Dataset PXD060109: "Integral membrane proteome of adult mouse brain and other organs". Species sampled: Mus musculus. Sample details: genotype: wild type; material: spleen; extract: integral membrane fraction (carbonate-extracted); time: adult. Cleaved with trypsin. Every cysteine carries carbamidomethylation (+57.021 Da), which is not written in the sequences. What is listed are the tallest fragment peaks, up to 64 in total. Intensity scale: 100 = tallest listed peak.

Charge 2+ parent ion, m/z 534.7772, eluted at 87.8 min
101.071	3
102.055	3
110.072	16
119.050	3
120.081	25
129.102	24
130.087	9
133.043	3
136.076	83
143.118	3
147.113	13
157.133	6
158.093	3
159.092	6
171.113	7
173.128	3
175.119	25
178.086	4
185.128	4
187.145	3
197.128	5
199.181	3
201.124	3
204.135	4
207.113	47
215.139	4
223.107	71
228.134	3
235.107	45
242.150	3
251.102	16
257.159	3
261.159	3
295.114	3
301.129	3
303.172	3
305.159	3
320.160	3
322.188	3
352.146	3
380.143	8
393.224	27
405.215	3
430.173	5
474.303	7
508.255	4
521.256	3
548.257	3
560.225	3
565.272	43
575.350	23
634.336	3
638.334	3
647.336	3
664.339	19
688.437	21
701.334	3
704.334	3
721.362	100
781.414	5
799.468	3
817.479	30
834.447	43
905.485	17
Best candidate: YAIGVGDAFR - secure, 99%
Mods: none
Formula: C49H73N13O14
Monoisotopic mass: 1067.5400 Da
Precursor error: -0.1 ppm
Share of listed intensity explained: 60%
From protein: Integrin alpha-D (Itgad, Q3V0T4)
Protein positions: 292-301
Organism: Mus musculus
Stretches of unproven order: none
Matched peaks:
ion	m/z
imm(F)	120.081
imm(Y)	136.076
int. IG-CO	143.118
int. AI-CO	157.133
y1-NH3	158.093
int. IG	171.113
y1	175.119
int. AI	185.128
a2	207.113
b2	235.107
int. AIG	242.150
y2-NH3	305.159
y2	322.188
y3	393.224
b4	405.215
y4	508.255
y5	565.272
y6	664.339
y7-NH3	704.334
y7	721.362
y8	834.447
y9	905.485